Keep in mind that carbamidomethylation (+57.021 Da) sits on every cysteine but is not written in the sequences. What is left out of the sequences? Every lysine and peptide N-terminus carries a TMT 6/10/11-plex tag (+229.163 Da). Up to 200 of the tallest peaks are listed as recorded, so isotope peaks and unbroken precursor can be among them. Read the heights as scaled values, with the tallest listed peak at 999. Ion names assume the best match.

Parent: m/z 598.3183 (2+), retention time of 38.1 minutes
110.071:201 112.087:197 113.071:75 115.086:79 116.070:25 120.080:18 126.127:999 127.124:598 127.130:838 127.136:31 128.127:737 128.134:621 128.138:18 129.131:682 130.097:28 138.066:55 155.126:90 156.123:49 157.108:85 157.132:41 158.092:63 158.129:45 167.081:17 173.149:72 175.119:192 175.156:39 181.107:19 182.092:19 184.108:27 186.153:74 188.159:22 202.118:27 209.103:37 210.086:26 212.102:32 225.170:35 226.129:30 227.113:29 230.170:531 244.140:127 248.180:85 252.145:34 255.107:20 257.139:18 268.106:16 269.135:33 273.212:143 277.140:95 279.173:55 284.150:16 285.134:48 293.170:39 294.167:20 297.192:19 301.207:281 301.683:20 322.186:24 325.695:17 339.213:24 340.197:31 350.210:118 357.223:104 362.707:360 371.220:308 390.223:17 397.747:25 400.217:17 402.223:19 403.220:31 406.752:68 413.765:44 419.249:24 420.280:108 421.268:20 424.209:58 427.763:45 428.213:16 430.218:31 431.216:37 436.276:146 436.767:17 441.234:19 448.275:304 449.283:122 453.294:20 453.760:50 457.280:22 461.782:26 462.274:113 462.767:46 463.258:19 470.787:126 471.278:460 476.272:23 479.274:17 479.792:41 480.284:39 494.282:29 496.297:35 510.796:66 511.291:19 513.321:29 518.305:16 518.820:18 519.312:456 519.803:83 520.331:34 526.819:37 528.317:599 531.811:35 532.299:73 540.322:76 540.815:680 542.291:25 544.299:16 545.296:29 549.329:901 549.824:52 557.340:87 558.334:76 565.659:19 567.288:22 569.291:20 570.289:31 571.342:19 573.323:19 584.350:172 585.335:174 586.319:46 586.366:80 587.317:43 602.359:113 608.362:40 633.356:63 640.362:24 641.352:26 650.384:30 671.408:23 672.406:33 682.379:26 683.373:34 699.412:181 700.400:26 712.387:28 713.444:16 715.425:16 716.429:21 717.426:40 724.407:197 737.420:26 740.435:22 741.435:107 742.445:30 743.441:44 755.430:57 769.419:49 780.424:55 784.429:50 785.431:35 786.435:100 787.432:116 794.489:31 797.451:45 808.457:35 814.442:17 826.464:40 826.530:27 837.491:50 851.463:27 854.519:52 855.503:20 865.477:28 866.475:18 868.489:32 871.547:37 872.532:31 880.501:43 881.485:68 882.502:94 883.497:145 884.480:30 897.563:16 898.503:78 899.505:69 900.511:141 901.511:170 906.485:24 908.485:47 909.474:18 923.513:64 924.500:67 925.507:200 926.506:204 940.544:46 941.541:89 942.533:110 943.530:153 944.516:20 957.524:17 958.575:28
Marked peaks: y1 +R 175.119; b1 +A 301.207; b2 +F 448.275; b3 +H 585.335; b4 +R 741.435; b4 2+ 371.220; b5 +L 854.519; b5 2+ 427.763; y1-H2O 157.108; y1-NH3 158.092; y2-H3PO4 244.140; y3-H3PO4 357.223; y4-H3PO4 513.321; y5-H3PO4 650.384; y5-H3PO4 2+ 325.695; y6-H3PO4 797.451; b4-NH3 724.407; b4-NH3 2+ 362.707; b5-NH3 837.491; b5-NH3 2+ 419.249; b6-H3PO4 2+ 462.274; a1 273.212; a2 420.280; a3 557.340; a4 713.444; precursor-H3PO4 2+ 549.329; FHR internal 441.234; imm(H) 110.071; imm(R-NH3) 112.087; imm(F) 120.080; tag ion 230.170; tag reporter 126.127; tag reporter 127.124; tag reporter 127.130; tag reporter 127.136; tag reporter 128.127; tag reporter 128.134; tag reporter 128.138; tag reporter 129.131; b4 M+1 742.445
Candidate peptides:
1. AFHRLS(+79.97)R [almost certain]
Modifications: phosphorylation on S6
Formula: C47[13C]4H84N16[15N]O14P
Intensity explained: 49%
Bond coverage: 6 of 6
Taxon: Homo sapiens
Precursor neutral mass: 1194.622 Da
Order not shown by the fragments: none

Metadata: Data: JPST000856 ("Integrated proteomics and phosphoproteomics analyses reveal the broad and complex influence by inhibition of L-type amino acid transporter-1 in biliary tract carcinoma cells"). The biological material was derived from Homo sapiens. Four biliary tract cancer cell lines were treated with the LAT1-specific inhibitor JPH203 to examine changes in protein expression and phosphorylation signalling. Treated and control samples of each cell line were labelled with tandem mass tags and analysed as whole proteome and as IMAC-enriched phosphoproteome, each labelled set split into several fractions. Sample conditions: strain: HuCCT1; material: biliary tract cancer cells; extract: IMAC phosphopeptide enrichment. Digestion was done with trypsin. Instrument used: Q Exactive.